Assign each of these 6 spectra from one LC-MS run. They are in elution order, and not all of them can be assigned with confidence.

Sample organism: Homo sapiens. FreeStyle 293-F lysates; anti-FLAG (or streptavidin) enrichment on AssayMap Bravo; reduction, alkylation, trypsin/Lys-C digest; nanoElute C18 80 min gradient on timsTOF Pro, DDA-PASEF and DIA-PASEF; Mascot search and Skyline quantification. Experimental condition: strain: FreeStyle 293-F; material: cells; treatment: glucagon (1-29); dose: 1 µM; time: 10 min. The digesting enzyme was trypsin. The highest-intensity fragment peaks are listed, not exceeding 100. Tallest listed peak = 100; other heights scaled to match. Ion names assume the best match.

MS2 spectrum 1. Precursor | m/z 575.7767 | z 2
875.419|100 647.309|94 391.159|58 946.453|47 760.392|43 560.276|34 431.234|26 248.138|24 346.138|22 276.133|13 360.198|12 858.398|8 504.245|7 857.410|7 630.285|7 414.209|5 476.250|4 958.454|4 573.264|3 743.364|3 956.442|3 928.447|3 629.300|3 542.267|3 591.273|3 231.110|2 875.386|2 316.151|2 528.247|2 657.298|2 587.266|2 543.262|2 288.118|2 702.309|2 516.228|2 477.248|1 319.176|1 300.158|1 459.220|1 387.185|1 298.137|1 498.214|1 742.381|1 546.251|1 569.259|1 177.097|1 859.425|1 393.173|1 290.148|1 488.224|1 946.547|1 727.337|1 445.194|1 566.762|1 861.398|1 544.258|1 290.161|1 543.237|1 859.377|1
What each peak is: 360.198 y3 +ANR, 431.234 y4 +A, 560.276 y5 +E, 647.309 y6 +S, 760.392 y7 +L, 875.419 y8 +D, 946.453 y9 +A, 276.133 b2 +[Carbamidomethyl]-FA, 391.159 b3 +D, 504.245 b4 +L, 591.273 b5 +S, 414.209 y4-NH3, 542.267 y5-H2O, 629.300 y6-H2O, 630.285 y6-NH3, 742.381 y7-H2O, 743.364 y7-NH3, 857.410 y8-H2O, 858.398 y8-NH3, 928.447 y9-H2O, 573.264 b5-H2O, 702.309 b6-H2O, 248.138 a2, 476.250 a4, 288.118 int SEA, 298.137 int DLS-H2O, 316.151 int DLS, 387.185 int ADLS, 445.194 int DLSE
Interpretation: [Carbamidomethyl]-FADLSEAANR
Reliability: 90%

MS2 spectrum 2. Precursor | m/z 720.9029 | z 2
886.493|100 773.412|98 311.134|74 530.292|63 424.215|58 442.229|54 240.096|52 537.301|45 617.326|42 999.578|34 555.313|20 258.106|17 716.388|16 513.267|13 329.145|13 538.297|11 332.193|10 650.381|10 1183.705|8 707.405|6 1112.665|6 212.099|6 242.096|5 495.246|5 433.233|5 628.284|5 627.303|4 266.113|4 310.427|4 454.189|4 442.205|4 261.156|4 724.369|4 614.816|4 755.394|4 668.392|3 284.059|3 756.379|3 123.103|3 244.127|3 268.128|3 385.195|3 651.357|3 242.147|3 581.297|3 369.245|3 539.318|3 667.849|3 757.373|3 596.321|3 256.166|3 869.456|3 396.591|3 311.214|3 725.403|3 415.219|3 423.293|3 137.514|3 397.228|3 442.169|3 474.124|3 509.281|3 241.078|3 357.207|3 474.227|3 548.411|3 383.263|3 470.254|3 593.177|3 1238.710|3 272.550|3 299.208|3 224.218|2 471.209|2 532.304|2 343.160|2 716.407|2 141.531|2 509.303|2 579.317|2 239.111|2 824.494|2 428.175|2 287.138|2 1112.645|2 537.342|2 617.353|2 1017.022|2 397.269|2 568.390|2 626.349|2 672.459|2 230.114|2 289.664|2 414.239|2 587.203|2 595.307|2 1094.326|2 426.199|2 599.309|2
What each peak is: 261.156 y2 +NK, 332.193 y3 +A, 433.233 y4 +T, 530.292 y5 +P, 617.326 y6 +S, 716.388 y7 +V, 773.412 y8 +G, 886.493 y9 +L, 999.578 y10 +I, 1112.665 y11 +L, 1183.705 y12 +A, 258.106 b2 +[Carbamidomethyl]-EA, 329.145 b3 +A, 442.229 b4 +L, 555.313 b5 +I, 668.392 b6 +L, 824.494 b8 +GV, 244.127 y2-NH3, 513.267 y5-NH3, 599.309 y6-H2O, 755.394 y8-H2O, 756.379 y8-NH3, 869.456 y9-NH3, 240.096 b2-H2O, 311.134 b3-H2O, 424.215 b4-H2O, 537.301 b5-H2O, 650.381 b6-H2O, 707.405 b7-H2O, 230.114 a2, 256.166 int AAL, 383.263 int ILGV
Interpretation: [Carbamidomethyl]-EAALILGVSPTANK
Reliability: 25%
Other candidates: E[Carbamidomethyl]AALILGVSPTANK (20%)
Localization is not certain.

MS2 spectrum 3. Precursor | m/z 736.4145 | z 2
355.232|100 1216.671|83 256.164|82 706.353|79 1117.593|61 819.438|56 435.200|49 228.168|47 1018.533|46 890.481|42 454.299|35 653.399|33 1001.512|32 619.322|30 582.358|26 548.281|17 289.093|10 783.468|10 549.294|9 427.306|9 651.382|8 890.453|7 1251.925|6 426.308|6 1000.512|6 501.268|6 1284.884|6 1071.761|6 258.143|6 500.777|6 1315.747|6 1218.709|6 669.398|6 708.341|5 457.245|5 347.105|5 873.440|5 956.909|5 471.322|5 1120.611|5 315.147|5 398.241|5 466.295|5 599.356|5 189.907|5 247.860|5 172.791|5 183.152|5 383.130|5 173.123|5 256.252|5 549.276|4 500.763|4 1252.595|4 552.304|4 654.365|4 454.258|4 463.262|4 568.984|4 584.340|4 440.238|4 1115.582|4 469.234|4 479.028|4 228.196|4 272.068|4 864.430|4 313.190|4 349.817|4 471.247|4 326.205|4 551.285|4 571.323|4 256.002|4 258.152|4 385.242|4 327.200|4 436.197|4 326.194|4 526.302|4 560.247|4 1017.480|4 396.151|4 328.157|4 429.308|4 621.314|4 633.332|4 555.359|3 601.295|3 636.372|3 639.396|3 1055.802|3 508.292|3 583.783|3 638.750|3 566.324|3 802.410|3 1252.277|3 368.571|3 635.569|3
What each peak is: 435.200 y3 +C[Carbamidomethyl]QK, 548.281 y4 +L, 619.322 y5 +A, 706.353 y6 +S, 819.438 y7 +I, 890.481 y8 +A, 1018.533 y9 +Q, 1117.593 y10 +V, 1216.671 y11 +V, 1315.747 y12 +V, 256.164 b2 +[Carbamidomethyl]-VV, 355.232 b3 +V, 454.299 b4 +V, 582.358 b5 +Q, 653.399 b6 +A, 258.143 y2-NH3, 802.410 y7-NH3, 873.440 y8-NH3, 1000.512 y9-H2O, 1001.512 y9-NH3, 500.763 y9-H2O²⁺, 636.372 b6-NH3, 228.168 a2, 426.308 a4, 289.093 int C[Carbamidomethyl]Q, 327.200 int VVQ, 385.242 int ISAL, 398.241 int VVQA
Interpretation: [Carbamidomethyl]-VVVVQAISALC[Carbamidomethyl]QK
Reliability: 85%

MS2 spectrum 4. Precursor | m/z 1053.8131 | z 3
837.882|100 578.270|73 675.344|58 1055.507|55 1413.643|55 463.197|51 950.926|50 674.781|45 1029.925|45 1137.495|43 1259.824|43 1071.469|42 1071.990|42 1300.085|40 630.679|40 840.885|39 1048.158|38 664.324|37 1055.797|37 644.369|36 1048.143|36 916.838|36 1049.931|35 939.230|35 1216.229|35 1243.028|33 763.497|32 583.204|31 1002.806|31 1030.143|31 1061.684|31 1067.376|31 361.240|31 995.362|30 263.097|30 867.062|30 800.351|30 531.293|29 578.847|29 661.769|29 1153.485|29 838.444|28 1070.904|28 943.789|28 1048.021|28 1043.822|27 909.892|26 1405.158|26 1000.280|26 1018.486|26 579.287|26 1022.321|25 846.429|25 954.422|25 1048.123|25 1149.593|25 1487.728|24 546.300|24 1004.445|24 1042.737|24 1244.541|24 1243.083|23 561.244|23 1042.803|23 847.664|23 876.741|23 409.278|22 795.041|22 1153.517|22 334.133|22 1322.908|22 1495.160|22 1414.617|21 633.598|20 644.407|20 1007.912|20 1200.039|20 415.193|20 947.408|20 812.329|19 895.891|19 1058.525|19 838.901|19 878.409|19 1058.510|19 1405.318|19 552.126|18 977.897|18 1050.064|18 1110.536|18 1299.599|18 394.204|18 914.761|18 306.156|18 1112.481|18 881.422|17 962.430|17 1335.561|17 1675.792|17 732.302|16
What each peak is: 531.293 y4, 644.369 y5 +L, 846.429 y7 +SD, 1018.486 y9 +GD, 578.270 y10²⁺ +H, 837.882 y15²⁺, 1243.028 y22²⁺, 1299.599 y23²⁺ +I, 1413.643 y25²⁺ +EV, 463.197 b3 +FWE, 675.344 b5 +VI, 1071.469 b18²⁺, 1405.158 y25-NH3²⁺, 306.156 a2, 1048.143 p-NH3³⁺, 415.193 int WEV
Interpretation: FWEVISDEH[Carbamidomethyl]GIDPTGTYHGDSDLQLDR
Reliability: 25%

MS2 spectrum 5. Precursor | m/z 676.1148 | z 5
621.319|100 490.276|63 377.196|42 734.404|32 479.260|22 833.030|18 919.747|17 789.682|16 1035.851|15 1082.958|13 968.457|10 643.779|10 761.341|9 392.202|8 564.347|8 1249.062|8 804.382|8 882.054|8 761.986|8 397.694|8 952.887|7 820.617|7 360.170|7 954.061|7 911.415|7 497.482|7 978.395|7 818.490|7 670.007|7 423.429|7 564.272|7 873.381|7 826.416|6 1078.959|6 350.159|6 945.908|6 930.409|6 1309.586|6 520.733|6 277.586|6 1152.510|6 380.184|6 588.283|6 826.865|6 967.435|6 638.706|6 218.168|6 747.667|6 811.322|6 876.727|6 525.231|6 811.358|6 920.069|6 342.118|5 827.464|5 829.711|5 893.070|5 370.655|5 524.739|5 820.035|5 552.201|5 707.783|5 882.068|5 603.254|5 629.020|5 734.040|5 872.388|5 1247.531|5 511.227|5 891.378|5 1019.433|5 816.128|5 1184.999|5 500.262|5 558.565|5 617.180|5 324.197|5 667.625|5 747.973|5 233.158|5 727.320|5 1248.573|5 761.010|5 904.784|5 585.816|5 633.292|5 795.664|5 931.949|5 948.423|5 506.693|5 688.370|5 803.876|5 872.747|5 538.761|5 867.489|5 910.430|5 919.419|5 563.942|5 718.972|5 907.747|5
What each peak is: 377.196 y3 +MAR, 490.276 y4 +L, 621.319 y5 +M, 734.404 y6 +I, 524.739 y8²⁺ +E[Cation:Ca]F, 826.865 y13²⁺, 948.423 y15²⁺ +DK, 479.260 b4, 1248.573 b21²⁺, 919.419 b23³⁺ +FI, 360.170 y3-NH3, 324.197 b3-H2O, 392.202 int FIM
Interpretation: VIEHIMEDLDTNADKQLSFEEFIMLMAR plus a calcium ion in place of two protons (+37.947 Da), site not determined
Reliability: 40%

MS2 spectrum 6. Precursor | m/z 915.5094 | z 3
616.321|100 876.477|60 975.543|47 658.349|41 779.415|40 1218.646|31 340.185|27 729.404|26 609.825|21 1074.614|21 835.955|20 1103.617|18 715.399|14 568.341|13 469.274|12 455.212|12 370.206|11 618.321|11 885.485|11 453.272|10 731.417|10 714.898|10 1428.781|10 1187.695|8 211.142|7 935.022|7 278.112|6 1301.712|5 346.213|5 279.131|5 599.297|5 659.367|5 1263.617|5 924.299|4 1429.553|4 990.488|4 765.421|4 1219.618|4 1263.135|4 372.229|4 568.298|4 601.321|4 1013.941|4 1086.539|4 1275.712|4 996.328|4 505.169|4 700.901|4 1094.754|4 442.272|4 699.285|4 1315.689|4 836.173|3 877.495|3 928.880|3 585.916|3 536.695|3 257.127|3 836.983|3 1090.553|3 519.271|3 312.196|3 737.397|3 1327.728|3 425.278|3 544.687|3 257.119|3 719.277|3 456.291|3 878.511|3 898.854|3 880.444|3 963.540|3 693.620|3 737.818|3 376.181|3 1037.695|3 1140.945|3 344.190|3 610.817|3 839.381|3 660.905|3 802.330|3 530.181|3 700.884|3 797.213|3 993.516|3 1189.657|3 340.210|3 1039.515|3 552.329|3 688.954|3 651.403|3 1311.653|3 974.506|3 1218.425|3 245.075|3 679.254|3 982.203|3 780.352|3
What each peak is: 519.271 y4, 616.321 y5 +P, 729.404 y6 +L, 876.477 y7 +F, 975.543 y8 +V, 1074.614 y9 +V, 1187.695 y10 +L, 257.127 b2 +[Carbamidomethyl]-AQ, 370.206 b3 +L, 469.274 b4 +V, 568.341 b5 +V, 1103.617 b10, 1218.646 b11 +D, 609.825 b11²⁺, 1315.689 b12 +P, 658.349 b12²⁺, 1428.781 b13 +I, 714.898 b13²⁺, 779.415 b14²⁺ +E, 835.955 b15²⁺ +L, 885.485 b16²⁺ +V, 935.022 b17²⁺ +V, 599.297 y5-NH3, 601.321 b11-NH3²⁺, 211.142 int PI, 340.185 int PIE, 346.213 int VVF, 453.272 int PIEL, 455.212 int DPIE, 651.403 int PIELVV, 715.399 b13²⁺+i
Interpretation: [Carbamidomethyl]-AQLVVIAHDVDPIELVVFLPALC[Carbamidomethyl]R
Reliability: 60%